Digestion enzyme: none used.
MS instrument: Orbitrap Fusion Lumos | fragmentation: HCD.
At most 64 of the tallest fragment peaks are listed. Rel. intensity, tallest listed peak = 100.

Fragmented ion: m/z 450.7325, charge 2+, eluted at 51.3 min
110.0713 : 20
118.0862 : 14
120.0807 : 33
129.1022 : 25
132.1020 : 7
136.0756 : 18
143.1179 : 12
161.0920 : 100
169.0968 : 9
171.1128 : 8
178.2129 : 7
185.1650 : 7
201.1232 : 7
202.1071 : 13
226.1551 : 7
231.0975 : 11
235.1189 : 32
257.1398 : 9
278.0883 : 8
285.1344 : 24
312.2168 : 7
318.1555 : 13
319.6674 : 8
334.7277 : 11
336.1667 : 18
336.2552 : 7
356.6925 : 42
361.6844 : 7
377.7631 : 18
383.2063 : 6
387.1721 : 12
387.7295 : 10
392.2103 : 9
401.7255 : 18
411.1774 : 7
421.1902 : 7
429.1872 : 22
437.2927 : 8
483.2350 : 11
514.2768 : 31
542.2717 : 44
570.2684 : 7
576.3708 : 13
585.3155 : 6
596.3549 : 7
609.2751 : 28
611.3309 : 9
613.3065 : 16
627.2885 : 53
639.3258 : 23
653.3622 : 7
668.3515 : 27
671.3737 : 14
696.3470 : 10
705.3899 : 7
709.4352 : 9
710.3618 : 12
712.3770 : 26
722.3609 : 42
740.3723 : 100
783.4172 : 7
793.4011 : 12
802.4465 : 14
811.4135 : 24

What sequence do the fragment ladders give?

Charge 2+ and m/z 450.7325 put the neutral mass of the precursor at 899.450 Da.

b fragments, read from the N-terminus, starting with one proton (1.007):
b ion 336.1667: +335.1594 = a gap, left open
b ion 483.2350: +147.0683 = F
b ion 570.2684: +87.0334 = S
b ion 627.2885: +57.0201 = G
b ion 740.3723: +113.0838 = L/I
b ion 811.4135: +71.0412 = A
Gap from the last b ion to MH+ - H2O: 71.03 = A

Sequence with mass gaps: {335.1594}FSGLAA. L = Leu or Ile.

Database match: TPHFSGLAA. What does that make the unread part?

Gap 335.1594 -> TPH (335.159)
The peptide's calculated mass is 899.450 Da.

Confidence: 99%
Fragment annotation: immonium H at 110.0713 | immonium F at 120.0807 | y2 at 161.0920 | a2 at 171.1128 | int(PH) at 235.1189 | int(HF-CO) at 257.1398 | int(HF) at 285.1344 | b3-H2O at 318.1555 | b3 at 336.1667 | b7-H2O²⁺ at 361.6844 | int(HFSG) at 429.1872 | b4 at 483.2350 | a5 at 542.2717 | b5 at 570.2684 | b6-H2O at 609.2751 | b6 at 627.2885 | int(PHFSGL) at 639.3258 | a7 at 712.3770 | b7-H2O at 722.3609 | b7 at 740.3723 | a8 at 783.4172 | b8-H2O at 793.4011 | b8 at 811.4135